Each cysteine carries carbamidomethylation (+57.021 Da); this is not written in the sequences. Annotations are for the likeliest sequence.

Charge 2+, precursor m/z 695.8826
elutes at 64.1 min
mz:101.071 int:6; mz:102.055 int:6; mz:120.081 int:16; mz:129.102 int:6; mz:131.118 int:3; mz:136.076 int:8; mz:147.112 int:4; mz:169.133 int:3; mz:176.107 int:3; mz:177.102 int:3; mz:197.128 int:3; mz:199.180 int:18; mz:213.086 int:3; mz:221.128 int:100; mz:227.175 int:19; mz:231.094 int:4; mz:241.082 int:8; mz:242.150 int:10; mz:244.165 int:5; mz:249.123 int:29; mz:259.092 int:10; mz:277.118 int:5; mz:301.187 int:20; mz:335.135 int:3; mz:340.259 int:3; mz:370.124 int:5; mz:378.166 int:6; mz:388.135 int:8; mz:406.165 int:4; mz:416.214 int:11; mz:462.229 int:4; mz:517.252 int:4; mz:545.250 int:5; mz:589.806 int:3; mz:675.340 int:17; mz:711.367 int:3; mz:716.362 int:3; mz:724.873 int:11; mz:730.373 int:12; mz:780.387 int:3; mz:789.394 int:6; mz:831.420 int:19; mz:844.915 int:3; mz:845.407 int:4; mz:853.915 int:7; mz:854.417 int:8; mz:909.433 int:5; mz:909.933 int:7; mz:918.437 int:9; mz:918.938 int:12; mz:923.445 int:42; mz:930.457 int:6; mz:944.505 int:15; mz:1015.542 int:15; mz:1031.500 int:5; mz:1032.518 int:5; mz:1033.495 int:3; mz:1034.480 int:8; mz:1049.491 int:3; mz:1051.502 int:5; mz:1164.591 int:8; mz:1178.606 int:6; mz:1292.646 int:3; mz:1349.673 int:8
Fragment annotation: 147.11 (y1 +K), 711.37 (y6), 923.45 (y8 +PD), 462.23 (y8^2+), 1051.50 (y9 +Q), 1164.59 (y10 +I), 227.18 (b2 +LI), 340.26 (b3 +I), 129.10 (y1-H2O), 1033.50 (y9-H2O), 1034.48 (y9-NH3), 517.25 (y9-H2O^2+), 199.18 (a2), 101.07 (imm. Q), 136.08 (imm. Y)
Likeliest peptide: LIIQPDYQSVSK [0.90]
Mods: none
Chemical formula: C63H103N15O20
Backbone bonds with an ion: 5 of 11
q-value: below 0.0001
Observed mass: 1389.751 Da

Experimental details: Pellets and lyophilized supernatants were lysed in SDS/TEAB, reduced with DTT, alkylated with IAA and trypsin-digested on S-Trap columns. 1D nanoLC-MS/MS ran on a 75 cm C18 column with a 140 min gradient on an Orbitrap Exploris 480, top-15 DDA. The sample was digested using trypsin. Instrument = Orbitrap Exploris 480; fragmentation = HCD.